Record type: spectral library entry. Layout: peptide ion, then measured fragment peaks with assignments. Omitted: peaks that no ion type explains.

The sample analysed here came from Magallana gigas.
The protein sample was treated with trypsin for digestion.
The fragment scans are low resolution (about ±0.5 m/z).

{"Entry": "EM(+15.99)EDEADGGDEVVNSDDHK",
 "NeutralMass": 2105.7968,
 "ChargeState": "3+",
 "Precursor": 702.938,
 "mzs": [259.1,503.2,608.0,632.3,633.4,636.4,693.7,715.4,729.5,785.0,794.1,814.4,851.5,907.1,916.1],
 "intensities": [9,14,6,18,4,45,61,5,100,11,35,5,39,25,55],
 "assignment": ["b2-H2O","b4-H2O","y11^2","b5-H2O","b5-H2O 13C","y12^2","y13^2","y6","y14^2","y15-H2O^2","y15^2","y7","y16^2","y17-H2O^2","y17^2"]}
Estimated confidence: high

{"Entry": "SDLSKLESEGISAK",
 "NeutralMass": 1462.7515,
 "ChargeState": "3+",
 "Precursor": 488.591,
 "mzs": [203.0,305.2,316.2,475.3,574.9,604.3,622.5,631.5,659.4,691.3],
 "intensities": [7,2,3,7,37,2,10,100,10,7],
 "assignment": ["b2","y3","b3","y5","y11^2","y6","y12-H2O^2","y12^2","b13^2","y7"]}
Estimated confidence: high

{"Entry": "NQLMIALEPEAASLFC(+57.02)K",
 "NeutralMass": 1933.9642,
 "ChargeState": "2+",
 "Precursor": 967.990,
 "mzs": [356.2,487.3,583.4,600.3,671.4,725.4,767.5,768.5,784.5,785.5,896.5,897.6,910.9,913.4,914.6,1022.5,1023.5,1151.5,1152.6,1264.6,1265.6,1335.6,1336.6,1448.7,1449.8,1579.9,1580.8],
 "intensities": [7,9,5,11,11,6,14,6,19,7,35,15,8,46,19,100,48,52,28,31,19,30,22,12,11,8,6],
 "assignment": ["b3","b4","b5-NH3","b5","b6","y6","b7-NH3","b7-NH3 13C","b7","b7 13C","b8-NH3","b8-NH3 13C","y16^2","b8","b8 13C","y9","y9 13C","y10","y10 13C","y11","y11 13C","y12","y12 13C","y13","y13 13C","y14","y14 13C"]}
Estimated confidence: high